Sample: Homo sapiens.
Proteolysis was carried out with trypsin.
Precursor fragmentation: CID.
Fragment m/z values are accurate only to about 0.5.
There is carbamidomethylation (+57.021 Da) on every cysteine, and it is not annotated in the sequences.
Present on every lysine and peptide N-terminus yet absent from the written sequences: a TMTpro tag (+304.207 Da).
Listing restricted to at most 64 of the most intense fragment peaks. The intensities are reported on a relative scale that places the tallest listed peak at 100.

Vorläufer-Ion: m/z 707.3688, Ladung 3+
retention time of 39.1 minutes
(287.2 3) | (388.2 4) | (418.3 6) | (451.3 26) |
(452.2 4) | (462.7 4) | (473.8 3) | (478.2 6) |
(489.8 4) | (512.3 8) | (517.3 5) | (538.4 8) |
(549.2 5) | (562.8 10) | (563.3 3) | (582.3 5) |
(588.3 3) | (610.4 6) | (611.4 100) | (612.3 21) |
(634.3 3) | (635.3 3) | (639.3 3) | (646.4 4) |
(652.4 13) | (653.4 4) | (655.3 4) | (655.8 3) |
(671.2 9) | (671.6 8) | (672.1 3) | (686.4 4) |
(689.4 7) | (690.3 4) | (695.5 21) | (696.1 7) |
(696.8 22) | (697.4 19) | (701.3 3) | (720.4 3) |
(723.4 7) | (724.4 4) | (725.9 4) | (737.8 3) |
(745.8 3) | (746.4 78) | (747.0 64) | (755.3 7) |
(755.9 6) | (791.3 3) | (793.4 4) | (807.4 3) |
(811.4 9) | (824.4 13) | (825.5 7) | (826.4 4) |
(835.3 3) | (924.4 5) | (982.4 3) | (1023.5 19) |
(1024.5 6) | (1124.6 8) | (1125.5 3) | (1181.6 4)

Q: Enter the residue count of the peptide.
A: A total of 14 residues.

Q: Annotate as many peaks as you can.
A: 451.3 -> y1 +K | 611.4 -> y2 +C | 811.4 -> y4 +TV | 793.4 -> b5 | 924.4 -> b6 +M | 1023.5 -> b7 +V | 512.3 -> b7^2 | 1124.6 -> b8 +T | 562.8 -> b8^2 | 1181.6 -> b9 +G | 696.8 -> b11-H2O^2 | 746.4 -> b12-H2O^2 | 452.2 -> y1 iso1 | 612.3 -> y2 iso1 | 1024.5 -> b7 iso1 | 1125.5 -> b8 iso1

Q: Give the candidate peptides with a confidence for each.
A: ESTGNMVTGQTVCK
Confidence: firm, 99%